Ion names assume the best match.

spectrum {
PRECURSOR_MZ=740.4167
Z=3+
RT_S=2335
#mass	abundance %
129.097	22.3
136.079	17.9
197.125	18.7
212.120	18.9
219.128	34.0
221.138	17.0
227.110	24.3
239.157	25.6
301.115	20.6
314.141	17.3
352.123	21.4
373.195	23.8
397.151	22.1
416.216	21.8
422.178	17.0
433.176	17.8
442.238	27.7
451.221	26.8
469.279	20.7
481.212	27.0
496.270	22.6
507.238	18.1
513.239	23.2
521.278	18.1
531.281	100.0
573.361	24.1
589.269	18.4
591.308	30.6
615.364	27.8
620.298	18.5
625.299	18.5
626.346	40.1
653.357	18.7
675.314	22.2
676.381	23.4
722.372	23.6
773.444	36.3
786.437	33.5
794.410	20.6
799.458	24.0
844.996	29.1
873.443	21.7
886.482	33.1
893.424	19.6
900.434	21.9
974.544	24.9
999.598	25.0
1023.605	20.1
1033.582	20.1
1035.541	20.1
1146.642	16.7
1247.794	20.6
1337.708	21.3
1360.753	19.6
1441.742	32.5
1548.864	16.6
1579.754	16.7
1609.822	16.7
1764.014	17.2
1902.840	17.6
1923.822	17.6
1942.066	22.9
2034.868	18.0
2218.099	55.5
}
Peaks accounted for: 219.128 y2 +SL, 531.281 y5 +PQS, 974.544 y9, 626.346 b6, 886.482 b8 +IF, 999.598 b9 +L, 1146.642 b10 +F, 1360.753 b12 +VD, 844.996 b15^2 +KTV, 416.216 y4-18, 786.437 b14-18^2, 1035.541 b19-18^2
Potential peptides: {"LPSEKAIFLFVDKTVPQSSL": "90%"}
PTMs: none
Elemental formula: C104H167N23O30
Cleavages seen: 8 of 19
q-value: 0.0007
From protein: Gamma-aminobutyric acid receptor-associated protein-like 2 (GABARAPL2, P60520)
Position in protein: 70-89
Organism: Homo sapiens
Measured neutral mass: 2218.228 Da

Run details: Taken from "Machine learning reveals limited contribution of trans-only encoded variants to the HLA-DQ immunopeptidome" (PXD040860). Sample organism: Homo sapiens. Sample details: run type: fraction series; strain: IHW09013; material: HLA-homozygous B lymphoblastoid cells; medium: RPMI with 15% fetal bovine serum and sodium pyruvate; extract: HLA-DQ-bound peptides (SPVL3 antibody affinity eluate); fraction: RP-HPLC fraction 27. These are peptides measured without any protease digest. Measured on TripleTOF 5600.